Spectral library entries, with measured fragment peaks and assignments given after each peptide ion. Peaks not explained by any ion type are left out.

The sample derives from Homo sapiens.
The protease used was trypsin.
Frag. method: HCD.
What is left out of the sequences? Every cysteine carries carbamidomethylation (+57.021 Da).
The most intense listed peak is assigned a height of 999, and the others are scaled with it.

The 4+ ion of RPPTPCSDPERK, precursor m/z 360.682
[
    112.09/51 immonium R-NH3
    129.10/144 y1-H2O
    130.09/37 y1-NH3
    133.04/46 immonium C(cam)
    147.11/57 y1
    171.11/75 int PT-CO
    181.10/65 int PT-H2O
    195.11/171 int PP
    199.11/36 int PT
    209.09/55 int PE-H2O
    227.10/58 int PE
    230.10/135 int PC-CO
    237.13/82 b2-NH3
    254.16/999 b2
    258.09/167 int PC
    265.16/87 y4²⁺
    303.21/92 y2
    363.10/61 int CSD
    383.20/39 int PER
    424.27/67 a4
    432.26/161 y3
    434.25/70 b4-H2O
    452.26/124 b4
    460.15/181 int PCSD
    512.28/38 y4-NH3
    529.31/538 y4
    560.24/35 b10-H2O²⁺
    644.34/45 y5
    731.37/153 y6
    891.40/154 y7
]
ID confidence: almost certain

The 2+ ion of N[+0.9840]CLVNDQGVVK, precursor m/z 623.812
[
    129.10/170 y1-H2O
    130.09/127 y1-NH3
    147.11/193 y1
    228.17/52 y2-H2O
    244.09/59 int DQ
    246.18/250 y2
    248.07/883 a2
    259.04/130 b2-NH3
    276.07/875 b2
    285.16/72 int QGV
    301.11/54 int DQG
    329.15/51 int VND
    345.25/49 y3
    358.14/69 int NDQ
    361.16/56 a3
    371.14/128 b3-H2O
    372.12/229 b3-NH3
    389.15/999 b3
    400.18/53 int DQGV
    402.27/234 y4
    415.16/126 int NDQG
    513.31/252 y5-NH3
    530.33/369 y5
    645.36/211 y6
    742.38/135 y7-NH3
    759.40/966 y7
    841.45/59 y8-NH3
    858.47/764 y8
    971.56/356 y9
]
ID confidence: almost certain

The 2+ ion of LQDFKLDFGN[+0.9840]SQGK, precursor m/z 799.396
[
    101.07/88 immonium Q
    120.08/150 immonium F
    129.10/965 y1-H2O
    130.09/119 y1-NH3
    147.11/233 y1
    186.12/89 y2-H2O
    204.13/555 y2
    214.15/99 a2
    225.12/202 b2-NH3
    242.15/815 b2
    244.09/279 int QD
    276.17/160 int FK
    314.18/85 y3-H2O
    315.17/183 y3-NH3
    332.19/232 y3
    357.17/850 b3
    391.20/139 int DFK
    419.22/765 y4
    534.25/213 y5
    591.27/484 y6
    632.35/145 b5
    678.82/299 y12²⁺
    727.42/83 b6-H2O
    734.35/279 y13-NH3²⁺
    738.34/427 y7
    742.85/254 y13²⁺
    745.42/292 b6
    853.36/719 y8
    966.45/999 y9
    1094.55/336 y10
]
ID confidence: almost certain

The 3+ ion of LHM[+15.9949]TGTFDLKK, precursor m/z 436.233
[
    110.07/228 immonium H
    120.08/999 immonium F
    129.10/835 y1-H2O
    130.09/101 y1-NH3
    147.11/175 y1
    194.65/70 y3²⁺
    223.16/83 a2
    242.19/122 int LK
    251.15/319 b2
    252.16/49 y4²⁺
    257.20/52 y2-H2O
    263.10/65 int FD
    275.21/300 y2
    325.70/149 y5²⁺
    329.15/83 b6²⁺
    388.29/287 y3
    398.18/102 b3
    398.54/101 y10³⁺
    414.90/80 parent-CH4SO³⁺
    430.23/100 parent-H2O³⁺
    499.24/49 b4
    503.32/560 y4
    556.25/166 b5
    597.30/117 y10²⁺
    639.29/119 b6-H2O
    650.39/404 y5
    657.30/155 b6
    751.43/105 y6
    808.46/75 y7
]
ID confidence: almost certain

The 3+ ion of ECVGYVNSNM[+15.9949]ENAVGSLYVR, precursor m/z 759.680
[
    102.06/71 a1
    133.04/42 immonium C(cam)
    136.08/311 immonium Y
    158.09/47 y1-NH3
    175.12/285 y1
    193.10/51 int GY-CO
    201.12/57 int SL
    202.08/79 int NS
    221.09/55 int GY
    235.14/69 int YV-CO
    257.16/55 y2-NH3
    262.08/66 a2
    263.14/45 int YV
    272.07/312 b2-H2O
    274.19/77 y2
    277.09/42 int M[+15.9949]E
    290.08/236 b2
    320.16/75 int VGY
    371.14/145 b3-H2O
    391.13/49 int NM[+15.9949]E
    420.23/49 y3-NH3
    428.16/282 b4-H2O
    437.25/141 y3
    550.33/75 y4
    581.24/45 a5
    591.22/64 b5-H2O
    609.23/70 b5
    637.37/116 y5
    694.39/999 y6
    793.46/452 y7
    864.49/217 y8
    978.54/189 y9
    1107.58/134 y10
]
ID confidence: almost certain